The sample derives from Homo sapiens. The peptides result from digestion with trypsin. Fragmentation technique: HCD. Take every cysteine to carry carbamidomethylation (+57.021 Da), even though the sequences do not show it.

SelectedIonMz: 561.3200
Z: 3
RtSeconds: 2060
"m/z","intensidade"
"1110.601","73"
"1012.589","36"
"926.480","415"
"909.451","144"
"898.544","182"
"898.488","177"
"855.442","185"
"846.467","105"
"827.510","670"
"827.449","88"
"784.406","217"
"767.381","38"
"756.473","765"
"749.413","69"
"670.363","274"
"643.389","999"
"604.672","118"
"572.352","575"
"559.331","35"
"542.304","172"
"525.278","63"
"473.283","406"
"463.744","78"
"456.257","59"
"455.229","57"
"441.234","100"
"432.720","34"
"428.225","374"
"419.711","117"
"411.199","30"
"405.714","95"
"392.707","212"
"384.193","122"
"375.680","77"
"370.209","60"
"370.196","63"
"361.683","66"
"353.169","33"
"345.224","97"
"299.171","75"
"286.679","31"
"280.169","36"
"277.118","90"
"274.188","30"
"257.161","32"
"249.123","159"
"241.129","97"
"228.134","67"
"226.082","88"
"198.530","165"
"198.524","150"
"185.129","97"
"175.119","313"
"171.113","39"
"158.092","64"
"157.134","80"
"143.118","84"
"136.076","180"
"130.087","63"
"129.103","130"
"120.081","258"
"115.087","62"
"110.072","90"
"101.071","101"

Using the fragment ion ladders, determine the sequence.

With a charge of 3+, the precursor at m/z 561.3200 amounts to 1680.938 Da as a neutral molecule.

y-ion ladder, read starting at the C-terminus, from H2O plus a proton (19.018):
y1 175.119: +156.101 = R
y2 274.188: +99.069 = V
y3 345.224: +71.036 = A
y4 473.283: +128.059 = Q
y5 572.352: +99.069 = V
y6 643.389: +71.037 = A
y7 756.473: +113.084 = L/I
y8 827.510: +71.037 = A
y9 898.544: +71.034 = A
y10 1012.589: +114.045 = N
Mass difference, last y ion to MH+: 669.36 = a gap of unknown composition

The b series goes from the N-terminus, and its starting value is a proton (1.007):
b? 542.304: +541.297 = a gap of unknown composition
b? 670.363: +128.059 = Q
b? 784.406: +114.043 = N
b? 855.442: +71.036 = A
b? 926.480: +71.038 = A
b? 1110.601: +184.121 = maybe A + L/I; order not shown

These steps get as far as <541.297>QNAALAVQAVR, leaving the gaps open. I and L are not distinguished.

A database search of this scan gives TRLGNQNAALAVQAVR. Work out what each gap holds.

The gap of 541.297 is TRLGN, calculated 541.297.
Total: 1680.938 Da calculated, 1680.938 Da from the precursor.

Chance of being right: 99%
Fragment ions: 101.071 is imm Q | 143.118 is int LG-CO | 157.134 is int AL-CO | 158.092 is y1-NH3 | 171.113 is int LG | 175.119 is y1 | 185.129 is int AL | 228.134 is int VQ | 241.129 is b2-NH3 | 257.161 is y2-NH3 | 274.188 is y2 | 286.679 is y5(2+) | 299.171 is int AVQ | 345.224 is y3 | 370.209 is int NAAL | 384.193 is b7-NH3(2+) | 392.707 is b7(2+) | 419.711 is b8-NH3(2+) | 428.225 is b8(2+) | 455.229 is b9-NH3(2+) | 456.257 is y4-NH3 | 463.744 is b9(2+) | 473.283 is y4 | 525.278 is b5-NH3 | 542.304 is b5 | 572.352 is y5 | 643.389 is y6 | 670.363 is b6 | 756.473 is y7 | 767.381 is b7-NH3 | 784.406 is b7 | 827.449 is a8 | 827.510 is y8 | 855.442 is b8 | 898.488 is a9 | 898.544 is y9 | 909.451 is b9-NH3 | 926.480 is b9 | 1012.589 is y10 | 1110.601 is b11